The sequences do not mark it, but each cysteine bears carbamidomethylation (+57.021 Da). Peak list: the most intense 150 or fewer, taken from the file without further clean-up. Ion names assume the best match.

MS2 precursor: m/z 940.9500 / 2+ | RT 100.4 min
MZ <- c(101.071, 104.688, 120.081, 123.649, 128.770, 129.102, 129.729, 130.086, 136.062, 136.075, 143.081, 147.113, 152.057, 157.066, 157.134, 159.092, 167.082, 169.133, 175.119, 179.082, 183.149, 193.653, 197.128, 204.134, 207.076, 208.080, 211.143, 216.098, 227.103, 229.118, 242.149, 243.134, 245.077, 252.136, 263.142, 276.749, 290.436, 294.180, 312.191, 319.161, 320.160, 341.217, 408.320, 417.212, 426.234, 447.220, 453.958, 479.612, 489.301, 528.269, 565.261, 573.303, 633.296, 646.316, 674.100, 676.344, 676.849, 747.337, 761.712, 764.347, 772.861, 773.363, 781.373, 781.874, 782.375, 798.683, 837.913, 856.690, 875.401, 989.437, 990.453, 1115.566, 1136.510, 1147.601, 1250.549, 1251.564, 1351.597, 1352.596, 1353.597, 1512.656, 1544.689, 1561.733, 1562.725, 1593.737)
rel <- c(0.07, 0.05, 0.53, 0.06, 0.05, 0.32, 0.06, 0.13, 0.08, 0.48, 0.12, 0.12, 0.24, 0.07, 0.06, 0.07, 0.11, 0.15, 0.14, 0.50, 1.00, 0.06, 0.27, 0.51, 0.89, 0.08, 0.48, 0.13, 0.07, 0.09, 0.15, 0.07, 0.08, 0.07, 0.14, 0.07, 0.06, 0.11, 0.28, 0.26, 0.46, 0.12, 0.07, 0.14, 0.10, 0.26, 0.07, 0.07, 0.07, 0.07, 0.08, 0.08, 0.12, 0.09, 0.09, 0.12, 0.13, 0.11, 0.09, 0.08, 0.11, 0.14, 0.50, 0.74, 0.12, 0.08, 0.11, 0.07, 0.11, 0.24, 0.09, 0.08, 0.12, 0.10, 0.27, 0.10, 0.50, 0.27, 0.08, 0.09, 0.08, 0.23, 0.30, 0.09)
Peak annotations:
| m/z | ion |
|---|---|
| 183.149 | int. LP-CO |
| 207.076 | b1 |
| 781.874 | y13(2+) iso1 |
| 120.081 | imm F |
| 204.134 | y2 |
| 179.082 | a1 |
| 781.373 | y13(2+) |
| 1351.597 | y11 |
| 211.143 | int. LP |
| 136.075 | imm Y |
| 320.160 | b2 |
| 129.102 | y1-H2O |
| 1562.725 | b12 |
| 312.191 | int. PIT |
| 1352.596 | y11 iso1 |
| 1250.549 | y10 |
| 447.220 | y4 |
| 319.161 | y3 |
| 989.437 | y8 |
| 1561.733 | y13 |
| 417.212 | b3 |
| 773.363 | y13-NH3(2+) iso1 |
| 130.086 | y1-NH3 |
| 216.098 | int. TN |
| 1136.510 | y9 |
| 633.296 | y5 |
| 147.113 | y1 |
| 782.375 | y13(2+) iso2 |
| 875.401 | y7 |
| 772.861 | y13-NH3(2+) |
| 294.180 | int. PIT-H2O |
| 837.913 | y14(2+) |
| 747.337 | y6 |
| 426.234 | int. PITN |
| 573.303 | int. PITNF |
| 1544.689 | y13-NH3 |
| 208.080 | b1 iso1 |
| 1353.597 | y11 iso2 |
| 101.071 | imm Q |
| 159.092 | imm W |
Assignment: (carb)-YLPITNFNQNWQDGK (confident, 99%)
Theoretical neutral mass: 1879.8853 Da
Mass error: +0.1 ppm
Share of listed intensity explained: 73%
Bonds covered: 14 of 14
Organism: Homo sapiens
Residues the ladder does not order: none

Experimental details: Sample organism: Homo sapiens. Metastatic castration resistant prostate cancer tissues obtained at rapid autopsy were profiled by phosphoproteomics and integrated with mutational and transcriptomic data to infer activated kinases and signaling networks per patient. Patient pathway profiles were compared with prostate cancer cell lines such as 22Rv1. Conditions of this sample: method: Q Exactive. Fragmentation method: HCD.